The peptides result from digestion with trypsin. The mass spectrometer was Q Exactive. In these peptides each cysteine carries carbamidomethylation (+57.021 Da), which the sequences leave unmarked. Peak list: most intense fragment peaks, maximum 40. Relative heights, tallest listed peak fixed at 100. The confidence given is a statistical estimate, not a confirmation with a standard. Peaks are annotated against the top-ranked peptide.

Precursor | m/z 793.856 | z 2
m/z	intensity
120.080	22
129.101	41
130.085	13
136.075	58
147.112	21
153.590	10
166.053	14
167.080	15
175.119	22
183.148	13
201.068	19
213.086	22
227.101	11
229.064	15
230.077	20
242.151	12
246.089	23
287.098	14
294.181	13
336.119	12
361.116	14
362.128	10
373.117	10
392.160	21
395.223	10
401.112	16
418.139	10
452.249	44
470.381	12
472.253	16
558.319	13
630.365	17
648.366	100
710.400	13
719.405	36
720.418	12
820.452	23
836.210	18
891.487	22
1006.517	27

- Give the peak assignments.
  147.112 is y(1)+ +K | 294.181 is y(2)+ +F | 395.223 is y(3)+ +T | 452.249 is y(4)+ +G | 648.366 is y(6)+ +PV | 719.405 is y(7)+ +A | 820.452 is y(8)+ +T | 891.487 is y(9)+ +A | 1006.517 is y(10)+ +D | 246.089 is b(2)+ +MN | 361.116 is b(3)+ +D | 418.139 is b(4)+ +G | 129.101 is y(1)-H2O+ | 130.085 is y(1)-NH3+ | 630.365 is y(6)-H2O+ | 229.064 is b(2)-NH3+ | 401.112 is b(4)-NH3+ | 230.077 is int ND | 287.098 is int NDG | 336.119 is int DGY | 120.080 is imm F | 136.075 is imm Y

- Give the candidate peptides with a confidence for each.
  MNDGYDATAPVGTFK, 99%

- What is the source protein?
  Sulfatase-modifying factor enzyme-like domain-containing protein (NITMOv2_3646, A0A0K2GGF1), residues 187 to 201.